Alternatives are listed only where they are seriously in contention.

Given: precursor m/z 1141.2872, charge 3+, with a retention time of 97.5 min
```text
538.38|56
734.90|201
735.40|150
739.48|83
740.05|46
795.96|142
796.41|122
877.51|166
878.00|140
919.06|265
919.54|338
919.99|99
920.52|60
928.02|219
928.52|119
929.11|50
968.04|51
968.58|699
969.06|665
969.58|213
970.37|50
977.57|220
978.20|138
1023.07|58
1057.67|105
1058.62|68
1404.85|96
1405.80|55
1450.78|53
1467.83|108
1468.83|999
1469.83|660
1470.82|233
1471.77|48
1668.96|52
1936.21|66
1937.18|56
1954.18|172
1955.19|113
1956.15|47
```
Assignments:
mz,ion
538.38,y2 +SK[+304.2071]
1057.67,y7
1468.83,y10 +PWQ
734.90,y10++
1668.96,y12 +TV
739.48,b7++
795.96,b8++ +I
877.51,b9++ +Y
928.02,b10++ +T
1954.18,b11 +V
977.57,b11++
1450.78,y10-H2O
919.06,b10-H2O++
1936.21,b11-H2O
968.58,b11-H2O++
1058.62,y7 13C
1469.83,y10 13C
1937.18,b11-H2O 13C
1955.19,b11 13C
Match: [+304.2071]-K[+304.2071]AFC[+57.0215]SFQIYTVPWQGTM[+15.9949]TLSK[+304.2071] (90%)
Modified residues: a TMTpro tag on the N-terminus, a TMTpro tag on K1, carbamidomethylation on C4, oxidation on M17 and a TMTpro tag on K21 | Share of listed intensity explained: 60% | Bond coverage: 7 of 20 | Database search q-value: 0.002 | Neutral mass: 3420.840 Da

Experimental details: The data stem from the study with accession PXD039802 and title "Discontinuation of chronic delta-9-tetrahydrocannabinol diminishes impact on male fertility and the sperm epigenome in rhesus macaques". This sample is of Macaca mulatta origin. The sample: run type: fraction series; material: seminal fluid; mixed conditions: pre-THC, moderate THC, heavy THC and post-discontinuation samples plus pooled reference. The proteins were cleaved with trypsin. Source instrument: Orbitrap Fusion. Fragments were measured at unit resolution, so match them within 0.5 m/z.